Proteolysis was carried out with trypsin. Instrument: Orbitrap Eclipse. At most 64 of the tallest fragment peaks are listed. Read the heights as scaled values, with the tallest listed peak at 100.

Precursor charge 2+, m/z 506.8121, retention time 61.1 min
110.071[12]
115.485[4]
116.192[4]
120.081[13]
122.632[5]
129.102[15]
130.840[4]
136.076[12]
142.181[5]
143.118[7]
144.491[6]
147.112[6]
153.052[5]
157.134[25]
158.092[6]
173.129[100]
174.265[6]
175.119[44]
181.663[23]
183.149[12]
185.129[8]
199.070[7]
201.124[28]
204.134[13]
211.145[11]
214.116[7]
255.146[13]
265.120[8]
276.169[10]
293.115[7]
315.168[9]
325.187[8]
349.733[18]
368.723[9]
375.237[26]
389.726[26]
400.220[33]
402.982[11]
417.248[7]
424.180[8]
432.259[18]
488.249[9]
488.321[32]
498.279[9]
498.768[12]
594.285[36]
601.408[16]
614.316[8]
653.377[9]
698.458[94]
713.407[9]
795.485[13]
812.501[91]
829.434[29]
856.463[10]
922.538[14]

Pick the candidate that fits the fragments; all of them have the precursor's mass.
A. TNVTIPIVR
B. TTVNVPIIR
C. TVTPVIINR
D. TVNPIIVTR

Answer: D, TVNPIIVTR. Count of matched b and y ions: 4 for A, 1 for B, 3 for C and 10 for D.

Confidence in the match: confident
Peak labels: {"158.092": "y1-NH3", "173.129": "a2", "175.119": "y1", "183.149": "internal PI-CO", "201.124": "b2", "211.145": "internal PI", "276.169": "y2", "315.168": "b3", "325.187": "internal NPI", "349.733": "y6(2+)", "375.237": "y3", "488.321": "y4", "601.408": "y5", "698.458": "y6", "812.501": "y7"}